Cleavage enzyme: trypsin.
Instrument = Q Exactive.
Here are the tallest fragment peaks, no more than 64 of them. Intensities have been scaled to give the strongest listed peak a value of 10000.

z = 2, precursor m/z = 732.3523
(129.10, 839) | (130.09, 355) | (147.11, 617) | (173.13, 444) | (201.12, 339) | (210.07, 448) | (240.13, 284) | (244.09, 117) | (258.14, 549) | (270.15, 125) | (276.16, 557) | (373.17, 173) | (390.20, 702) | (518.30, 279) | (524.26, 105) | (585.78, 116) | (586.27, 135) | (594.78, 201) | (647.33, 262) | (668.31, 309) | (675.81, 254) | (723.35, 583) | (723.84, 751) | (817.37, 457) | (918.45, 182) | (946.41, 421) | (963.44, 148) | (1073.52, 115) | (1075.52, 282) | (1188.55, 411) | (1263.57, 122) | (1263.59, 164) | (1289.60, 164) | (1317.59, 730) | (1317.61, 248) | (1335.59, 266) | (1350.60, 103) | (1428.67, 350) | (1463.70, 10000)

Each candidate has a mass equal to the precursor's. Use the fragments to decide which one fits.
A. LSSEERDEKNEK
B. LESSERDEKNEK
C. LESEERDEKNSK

Answer: A (LSSEERDEKNEK). A count of matched b and y ions gives 16 for A, 14 for B and 4 for C.

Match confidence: 0.99
Ions assigned:
147.11 → y1
276.16 → y2
390.20 → y3
518.30 → y4
647.33 → y5
918.45 → y7
524.26 → y8++
1263.57 → y10
1350.60 → y11
675.81 → y11++
201.12 → b2
817.37 → b7
946.41 → b8
1188.55 → b10
594.78 → b10++
1317.59 → b11
129.10 → y1-H2O
130.09 → y1-NH3
258.14 → y2-H2O
373.17 → y3-NH3
270.15 → b3-H2O
585.78 → b10-H2O++
586.27 → b10-NH3++
173.13 → a2
1289.60 → a11
723.35 → parent-H2O++
723.84 → parent-NH3++
1463.70 → parent